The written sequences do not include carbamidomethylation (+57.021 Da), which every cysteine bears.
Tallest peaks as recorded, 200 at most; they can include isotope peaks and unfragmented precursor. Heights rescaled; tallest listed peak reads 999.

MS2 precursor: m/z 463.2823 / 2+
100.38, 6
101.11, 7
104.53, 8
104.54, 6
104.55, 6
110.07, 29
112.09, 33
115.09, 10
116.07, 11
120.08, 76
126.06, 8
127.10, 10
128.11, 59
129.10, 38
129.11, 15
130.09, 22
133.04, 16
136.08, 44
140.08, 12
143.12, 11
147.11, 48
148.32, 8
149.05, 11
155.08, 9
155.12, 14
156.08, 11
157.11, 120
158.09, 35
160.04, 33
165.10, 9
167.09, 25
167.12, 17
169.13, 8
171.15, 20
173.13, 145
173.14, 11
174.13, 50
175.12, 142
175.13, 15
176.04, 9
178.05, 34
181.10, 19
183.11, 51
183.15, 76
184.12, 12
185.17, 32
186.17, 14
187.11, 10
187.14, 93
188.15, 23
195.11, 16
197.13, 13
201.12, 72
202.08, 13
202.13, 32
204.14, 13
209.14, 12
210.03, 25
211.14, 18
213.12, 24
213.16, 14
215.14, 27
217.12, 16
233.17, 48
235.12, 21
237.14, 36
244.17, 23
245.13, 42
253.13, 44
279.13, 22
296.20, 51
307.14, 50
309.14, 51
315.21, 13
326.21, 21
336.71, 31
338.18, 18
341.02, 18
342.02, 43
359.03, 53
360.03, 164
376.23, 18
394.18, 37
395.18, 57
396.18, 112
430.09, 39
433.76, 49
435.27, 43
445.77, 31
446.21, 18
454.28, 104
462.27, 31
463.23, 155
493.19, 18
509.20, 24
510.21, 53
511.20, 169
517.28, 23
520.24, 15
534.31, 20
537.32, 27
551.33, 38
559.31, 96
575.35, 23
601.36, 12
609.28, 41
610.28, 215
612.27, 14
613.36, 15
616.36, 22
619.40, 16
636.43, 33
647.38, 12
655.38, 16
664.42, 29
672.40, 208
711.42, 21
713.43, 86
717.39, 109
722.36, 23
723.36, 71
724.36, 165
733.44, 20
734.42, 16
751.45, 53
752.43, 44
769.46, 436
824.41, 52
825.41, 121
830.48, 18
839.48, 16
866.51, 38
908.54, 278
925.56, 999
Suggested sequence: RPPLSLSR
Posterior probability: 99%
Calculated mass: 924.5505 Da
Cleavages seen: 6 of 7
Source protein: Large ribosomal subunit protein eL18 (Rpl18, P35980)
Species: Mus musculus
Termini: one end was not made by the enzyme
Matched peaks:
mz,ion
112.09,immonium R-NH3
129.11,a1+
157.11,y1-H2O+
158.09,y1-NH3+
175.12,y1+
237.14,b2-NH3+
245.13,y2-NH3+
336.71,y6++
454.28,prec-H2O++
534.31,b5-NH3+
551.33,b5+
575.35,y5+
636.43,a6+
647.38,b6-NH3+
655.38,y6-NH3+
664.42,b6+
672.40,y6+
733.44,b7-H2O+
734.42,b7-NH3+
751.45,b7+
752.43,y7-NH3+
769.46,y7+
925.56,prec+

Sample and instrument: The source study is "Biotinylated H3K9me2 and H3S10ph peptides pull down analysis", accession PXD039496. The sample was prepared from Mus musculus. Conditions of this sample: strain: EGFP-SSC cell line; material: spermatogonial stem cell lysate; time: 48 h differentiation co-culture; extract: biotin-streptavidin peptide pull-down, on-bead digest. The digesting enzyme was trypsin. The experiment used Orbitrap Fusion Lumos as its mass spectrometer. Where isotope peaks gave a fragment's charge, it was converted to its singly charged m/z.